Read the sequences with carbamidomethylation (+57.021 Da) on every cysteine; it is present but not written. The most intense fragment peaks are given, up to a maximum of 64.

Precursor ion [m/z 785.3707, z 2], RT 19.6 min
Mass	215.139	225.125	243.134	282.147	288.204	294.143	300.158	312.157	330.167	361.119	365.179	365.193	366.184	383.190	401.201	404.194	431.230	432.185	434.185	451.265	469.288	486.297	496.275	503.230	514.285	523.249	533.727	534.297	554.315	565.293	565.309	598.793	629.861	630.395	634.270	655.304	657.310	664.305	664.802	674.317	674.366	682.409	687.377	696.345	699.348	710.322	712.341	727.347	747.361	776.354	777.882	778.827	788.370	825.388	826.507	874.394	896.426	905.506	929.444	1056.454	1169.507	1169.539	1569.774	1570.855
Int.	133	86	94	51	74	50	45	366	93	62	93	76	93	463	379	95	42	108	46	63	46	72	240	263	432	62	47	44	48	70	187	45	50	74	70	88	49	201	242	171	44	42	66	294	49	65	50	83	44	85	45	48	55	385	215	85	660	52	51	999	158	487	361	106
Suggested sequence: EISALCAEMNYIR
P(correct): 65%
Other candidates: EISALCAEMNYLR (confidence 30%)
Peak annotations (first sequence):
  288.204 y2 +IR
  451.265 y3 +Y
  565.309 y4 +N
  696.345 y5 +M
  825.388 y6 +E
  896.426 y7 +A
  1056.454 y8 +C
  1169.539 y9 +L
  664.305 y11++ +SA
  243.134 b2 +EI
  330.167 b3 +S
  401.201 b4 +A
  514.285 b5 +L
  674.317 b6 +C
  874.394 b8 +AE
  404.194 y6-H2O++
  655.304 y11-H2O++
  712.341 y12-NH3++
  225.125 b2-H2O
  312.157 b3-H2O
  383.190 b4-H2O
  496.275 b5-H2O
  727.347 b7-H2O
  215.139 a2
  776.354 parent-H2O++
  361.119 internal-CAE
  664.802 y11++ iso1

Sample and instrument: This one is from Akkermansia muciniphila ATCC BAA-835. The study asks how glycans shape growth and protein expression of Akkermansia muciniphila, Bifidobacterium breve and Bifidobacterium longum in monoculture and pairwise co-culture. Cultures were grown anaerobically for 24 h in BHI base medium alone or with glucose + N-acetylglucosamine, mucin or arabinoxylan, with three biological replicates each, and analysed by label-free proteomics. Sample conditions: strain: ATCC BAA-835; treatment: monoculture; medium: BHI base medium; material: cell pellet; time: 24 h. Cleavage enzyme: trypsin. The peptides were measured on timsTOF Pro.